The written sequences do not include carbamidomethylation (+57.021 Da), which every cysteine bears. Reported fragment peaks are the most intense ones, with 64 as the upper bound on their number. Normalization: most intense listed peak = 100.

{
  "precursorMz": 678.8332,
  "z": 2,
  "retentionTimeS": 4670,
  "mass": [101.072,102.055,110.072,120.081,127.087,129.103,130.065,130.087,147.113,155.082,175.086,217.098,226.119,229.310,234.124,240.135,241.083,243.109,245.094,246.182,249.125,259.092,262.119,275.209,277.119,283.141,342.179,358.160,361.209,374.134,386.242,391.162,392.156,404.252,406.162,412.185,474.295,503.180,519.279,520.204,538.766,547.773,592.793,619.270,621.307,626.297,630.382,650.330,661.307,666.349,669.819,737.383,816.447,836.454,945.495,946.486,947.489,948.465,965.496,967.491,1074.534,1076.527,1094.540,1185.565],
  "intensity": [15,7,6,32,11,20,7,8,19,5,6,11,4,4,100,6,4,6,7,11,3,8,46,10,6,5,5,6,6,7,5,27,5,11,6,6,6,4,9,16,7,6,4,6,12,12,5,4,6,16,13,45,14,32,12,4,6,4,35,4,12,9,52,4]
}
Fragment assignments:
147.113 y1 +K
246.182 y2 +V
361.209 y3 +D
474.295 y4 +L
630.382 y6 +GV
816.447 y8 +GE
945.495 y9 +E
1074.534 y10 +E
650.330 y12++ +PQ
155.082 b2 +GP
283.141 b3 +Q
412.185 b4 +E
129.103 y1-H2O
130.087 y1-NH3
1185.565 y11-NH3
592.793 y11-H2O++
127.087 a2
101.072 immonium Q
102.055 immonium E
First choice: GPQEEGEGVLDVK, probability 99%
PTMs: none | Elemental formula: C57H93N15O23 | Calculated mass: 1355.6569 Da | Source protein: Peroxisomal membrane protein PEX14 (Pex14, Q9R0A0) | Position in protein: 294-306 | Cleavage: one end was not made by the enzyme | Residues whose order the peaks leave open: G6-E7, G8-V9

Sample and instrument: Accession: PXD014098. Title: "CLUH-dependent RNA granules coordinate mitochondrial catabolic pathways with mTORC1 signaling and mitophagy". Organism: Mus musculus. Conditions of this sample: material: primary hepatocytes; genotype: liver-specific Cluh knockout. The protease used was trypsin. The fragmentation method was HCD, and the measurements were made on Q Exactive.